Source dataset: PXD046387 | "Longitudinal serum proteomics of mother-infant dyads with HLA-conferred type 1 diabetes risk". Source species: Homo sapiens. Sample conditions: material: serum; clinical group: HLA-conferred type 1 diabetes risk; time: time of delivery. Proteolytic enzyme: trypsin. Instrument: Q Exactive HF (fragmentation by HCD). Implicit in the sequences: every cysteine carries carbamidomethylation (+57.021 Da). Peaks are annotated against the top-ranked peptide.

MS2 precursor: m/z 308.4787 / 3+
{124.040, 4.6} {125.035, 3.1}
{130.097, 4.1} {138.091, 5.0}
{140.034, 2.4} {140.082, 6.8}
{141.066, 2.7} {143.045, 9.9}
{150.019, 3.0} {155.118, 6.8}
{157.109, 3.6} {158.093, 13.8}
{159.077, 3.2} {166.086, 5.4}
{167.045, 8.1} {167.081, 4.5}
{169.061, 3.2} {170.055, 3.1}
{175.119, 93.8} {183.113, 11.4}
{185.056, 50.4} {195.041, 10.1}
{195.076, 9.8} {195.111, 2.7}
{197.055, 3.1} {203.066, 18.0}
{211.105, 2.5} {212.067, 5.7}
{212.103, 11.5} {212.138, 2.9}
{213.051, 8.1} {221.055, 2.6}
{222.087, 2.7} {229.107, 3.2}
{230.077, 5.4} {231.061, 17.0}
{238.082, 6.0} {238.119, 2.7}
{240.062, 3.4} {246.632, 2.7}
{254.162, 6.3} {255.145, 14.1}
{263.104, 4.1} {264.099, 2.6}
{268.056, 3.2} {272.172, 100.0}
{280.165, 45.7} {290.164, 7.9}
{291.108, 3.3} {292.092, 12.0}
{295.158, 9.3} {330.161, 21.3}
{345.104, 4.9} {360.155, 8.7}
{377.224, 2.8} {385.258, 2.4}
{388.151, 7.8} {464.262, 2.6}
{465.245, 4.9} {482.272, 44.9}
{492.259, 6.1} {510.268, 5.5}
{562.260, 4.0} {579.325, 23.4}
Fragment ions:
175.119 y1 +R
272.172 y2 +P
385.258 y3 +L
482.272 y4 +N(-nh3)
579.325 y5 +P
290.164 y5++
231.061 b2 +DD
345.104 b3 +N
157.109 y1-H2O
158.093 y1-NH3
254.162 y2-H2O
255.145 y2-NH3
464.262 y4-H2O
465.245 y4-NH3
213.051 b2-H2O
203.066 a2
167.081 int(PN(-nh3)-CO)
195.076 int(PN(-nh3))
212.103 int(NP)
230.077 int(DN)
Best match: DDNPN(-nh3)LPR
ID confidence: 75%
Observed mass: 922.414 Da